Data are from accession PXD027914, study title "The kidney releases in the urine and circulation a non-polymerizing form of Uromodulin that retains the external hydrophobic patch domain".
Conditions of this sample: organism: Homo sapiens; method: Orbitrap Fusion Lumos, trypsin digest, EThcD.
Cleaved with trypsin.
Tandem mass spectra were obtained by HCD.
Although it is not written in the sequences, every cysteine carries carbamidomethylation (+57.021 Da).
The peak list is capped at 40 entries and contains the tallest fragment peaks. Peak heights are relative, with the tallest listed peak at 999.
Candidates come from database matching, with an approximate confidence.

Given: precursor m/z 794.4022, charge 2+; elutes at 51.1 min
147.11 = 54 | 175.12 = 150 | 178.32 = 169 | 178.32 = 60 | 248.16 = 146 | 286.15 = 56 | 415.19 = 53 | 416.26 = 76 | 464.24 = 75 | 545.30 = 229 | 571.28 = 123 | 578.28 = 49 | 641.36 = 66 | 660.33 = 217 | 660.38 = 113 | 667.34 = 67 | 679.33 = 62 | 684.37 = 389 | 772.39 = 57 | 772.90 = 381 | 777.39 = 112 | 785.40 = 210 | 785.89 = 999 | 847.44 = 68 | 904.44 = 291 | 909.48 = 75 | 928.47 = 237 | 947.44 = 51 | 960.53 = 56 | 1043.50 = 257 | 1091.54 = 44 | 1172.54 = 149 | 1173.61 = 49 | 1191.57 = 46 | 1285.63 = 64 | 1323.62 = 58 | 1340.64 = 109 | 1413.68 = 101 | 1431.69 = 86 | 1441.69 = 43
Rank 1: REELLTADDELQR - secure
PTMs: none
Chemical formula: C65H110N20O26
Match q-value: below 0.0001
Precursor neutral mass: 1586.790 Da
Peak annotations: precursor-NH3(2+) (785.89) | b9 (1043.50) | b8 (928.47) | y4 (545.30) | y5 (660.33) | precursor-H2O(2+) (785.40) | y1 (175.12) | b10 (1172.54) | b12 (1413.68) | y12 (1431.69) | y3 (416.26) | b5 (641.36) | b11 (1285.63) | b2 (286.15) | b3 (415.19) | y8 (947.44) | y10 (1173.61)